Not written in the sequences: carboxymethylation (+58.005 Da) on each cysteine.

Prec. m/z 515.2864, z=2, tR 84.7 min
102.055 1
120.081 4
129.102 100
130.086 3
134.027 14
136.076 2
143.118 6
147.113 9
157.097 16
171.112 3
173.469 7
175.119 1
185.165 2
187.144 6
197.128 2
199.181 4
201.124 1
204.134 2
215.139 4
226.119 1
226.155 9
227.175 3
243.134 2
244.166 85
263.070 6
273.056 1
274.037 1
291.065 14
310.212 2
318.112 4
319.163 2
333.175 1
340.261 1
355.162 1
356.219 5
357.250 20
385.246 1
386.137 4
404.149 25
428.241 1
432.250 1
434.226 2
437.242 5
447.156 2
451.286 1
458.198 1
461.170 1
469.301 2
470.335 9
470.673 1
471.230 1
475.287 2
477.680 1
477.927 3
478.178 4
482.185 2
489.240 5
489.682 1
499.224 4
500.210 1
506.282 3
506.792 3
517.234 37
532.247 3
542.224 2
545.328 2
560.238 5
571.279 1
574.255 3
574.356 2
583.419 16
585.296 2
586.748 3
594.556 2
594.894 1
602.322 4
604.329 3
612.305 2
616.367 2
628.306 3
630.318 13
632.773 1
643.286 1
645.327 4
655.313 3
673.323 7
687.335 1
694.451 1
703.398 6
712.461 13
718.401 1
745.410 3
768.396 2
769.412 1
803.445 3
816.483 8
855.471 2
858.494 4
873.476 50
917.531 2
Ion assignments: 147.11 (y1 +K) | 244.17 (y2 +P) | 357.25 (y3 +I) | 470.34 (y4 +L) | 583.42 (y5 +L) | 712.46 (y6 +E) | 873.48 (y7 +C) | 437.24 (y7++) | 157.10 (b2 +GV) | 318.11 (b3 +C) | 447.16 (b4 +E) | 560.24 (b5 +L) | 673.32 (b6 +L) | 130.09 (y1-NH3) | 226.16 (y2-H2O) | 694.45 (y6-H2O) | 855.47 (y7-H2O) | 428.24 (y7-H2O++) | 542.22 (b5-H2O) | 655.31 (b6-H2O) | 768.40 (b7-H2O) | 129.10 (a2) | 532.25 (a5) | 645.33 (a6) | 506.28 (parent-H2O++) | 199.18 (LL-CO internal) | 215.14 (EL-CO internal) | 227.18 (LL internal) | 243.13 (EL internal) | 263.07 (CE-CO internal) | 273.06 (CE-H2O internal) | 291.07 (CE internal) | 340.26 (LLI internal) | 356.22 (ELL internal) | 386.14 (CEL-H2O internal) | 404.15 (CEL internal) | 469.30 (ELLI internal) | 517.23 (CELL internal) | 102.06 (imm. E)
Potential peptides:
1. GVCELLIPK - 0.99
PTMs: only the fixed ones
Chemical formula: C46H80N10O14S
Theoretical neutral mass: 1028.5576 Da
Observed mass: 1028.558 Da

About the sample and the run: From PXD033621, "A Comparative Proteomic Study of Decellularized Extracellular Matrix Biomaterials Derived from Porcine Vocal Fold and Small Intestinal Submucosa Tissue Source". The sample was prepared from Sus scrofa. Sample details: material: vocal fold; treatment: native (not decellularized). Digestion protease: trypsin. Instrument | Orbitrap Fusion.